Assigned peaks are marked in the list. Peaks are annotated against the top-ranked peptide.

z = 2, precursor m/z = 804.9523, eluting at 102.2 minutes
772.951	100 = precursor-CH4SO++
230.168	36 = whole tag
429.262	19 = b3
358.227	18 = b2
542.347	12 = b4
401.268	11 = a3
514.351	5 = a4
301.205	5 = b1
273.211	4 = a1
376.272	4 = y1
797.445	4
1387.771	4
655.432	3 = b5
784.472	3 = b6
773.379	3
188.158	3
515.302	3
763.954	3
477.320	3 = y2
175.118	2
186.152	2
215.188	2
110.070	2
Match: [+229.1629]-AGAIIENM[+15.9949]STK[+229.1629]
How sure: confident
Formula: C63[13C]8H123N15[15N]2O22S; Theoretical neutral mass: 1607.8958 Da; Share of listed intensity explained: 89%; Bond coverage: 8 of 10; Precursor neutral mass: 1607.890 Da; Order not shown by the fragments: N7-S9

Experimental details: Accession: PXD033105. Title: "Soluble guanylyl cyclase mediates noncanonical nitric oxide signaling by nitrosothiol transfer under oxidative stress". Organisms in this study: Mus musculus and Rattus norvegicus. Proteins were proteolysed with trypsin. The measurements were made on Q Exactive HF.